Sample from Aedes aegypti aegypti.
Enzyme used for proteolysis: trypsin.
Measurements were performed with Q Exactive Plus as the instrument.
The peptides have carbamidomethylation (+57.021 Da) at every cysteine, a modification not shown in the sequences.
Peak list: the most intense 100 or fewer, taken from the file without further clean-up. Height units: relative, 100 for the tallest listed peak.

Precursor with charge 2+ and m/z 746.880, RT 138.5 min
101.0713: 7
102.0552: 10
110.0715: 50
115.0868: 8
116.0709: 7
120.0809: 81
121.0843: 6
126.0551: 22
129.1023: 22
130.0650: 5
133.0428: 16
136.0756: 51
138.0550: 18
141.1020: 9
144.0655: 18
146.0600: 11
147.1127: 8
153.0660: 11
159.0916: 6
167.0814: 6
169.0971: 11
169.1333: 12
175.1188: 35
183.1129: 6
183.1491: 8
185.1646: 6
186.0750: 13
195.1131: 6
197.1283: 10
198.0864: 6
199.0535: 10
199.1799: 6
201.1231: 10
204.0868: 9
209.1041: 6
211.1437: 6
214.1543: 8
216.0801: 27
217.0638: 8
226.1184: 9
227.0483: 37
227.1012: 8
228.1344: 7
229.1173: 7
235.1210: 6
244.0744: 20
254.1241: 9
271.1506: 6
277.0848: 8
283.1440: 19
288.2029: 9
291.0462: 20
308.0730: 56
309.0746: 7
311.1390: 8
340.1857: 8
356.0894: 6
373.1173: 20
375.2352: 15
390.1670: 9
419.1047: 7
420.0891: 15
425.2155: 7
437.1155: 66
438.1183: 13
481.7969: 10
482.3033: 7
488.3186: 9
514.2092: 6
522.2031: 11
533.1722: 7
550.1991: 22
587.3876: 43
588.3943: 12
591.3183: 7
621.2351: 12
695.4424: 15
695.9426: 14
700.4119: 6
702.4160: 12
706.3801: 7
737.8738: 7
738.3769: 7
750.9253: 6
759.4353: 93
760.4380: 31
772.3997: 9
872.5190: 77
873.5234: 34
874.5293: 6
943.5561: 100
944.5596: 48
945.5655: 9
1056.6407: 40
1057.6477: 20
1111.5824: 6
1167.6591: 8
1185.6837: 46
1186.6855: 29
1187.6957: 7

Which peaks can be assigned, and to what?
[(175.1188, "y1"), (288.2029, "y2"), (375.2352, "y3"), (488.3186, "y4"), (587.3876, "y5"), (702.4160, "y6"), (759.4353, "y7"), (872.5190, "y8"), (943.5561, "y9"), (1056.6407, "y10"), (1185.6837, "y11"), (308.0730, "b2"), (437.1155, "b3"), (550.1991, "b4"), (621.2351, "b5"), (244.0744, "b2-CH4SO"), (373.1173, "b3-CH4SO"), (419.1047, "b3-H2O"), (133.0428, "a1"), (522.2031, "a4"), (737.8738, "p-H2O²⁺"), (183.1129, "int(LS-H2O)"), (201.1231, "int(LS)"), (277.0848, "int(M[Oxidation]E)"), (390.1670, "int(M[Oxidation]EL)"), (102.0552, "imm. E"), (309.0746, "b2 iso1"), (438.1183, "b3 iso1"), (588.3943, "y5 iso1"), (738.3769, "p-H2O²⁺ iso1"), (760.4380, "y7 iso1"), (873.5234, "y8 iso1"), (874.5293, "y8 iso2"), (944.5596, "y9 iso1"), (945.5655, "y9 iso2"), (1057.6477, "y10 iso1"), (1186.6855, "y11 iso1"), (1187.6957, "y11 iso2")]

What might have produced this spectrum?
  CM[Oxidation]ELALGDVLSIR | 0.99

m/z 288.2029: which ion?
That's y2 at m/z 288.2029, in other words the last 2 residues (IR), charge 1+.

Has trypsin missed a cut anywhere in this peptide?
Missed sites: 0.

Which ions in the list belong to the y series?
y1, y2, y3, y4, y5, y6, y7, y8, y9, y10 and y11.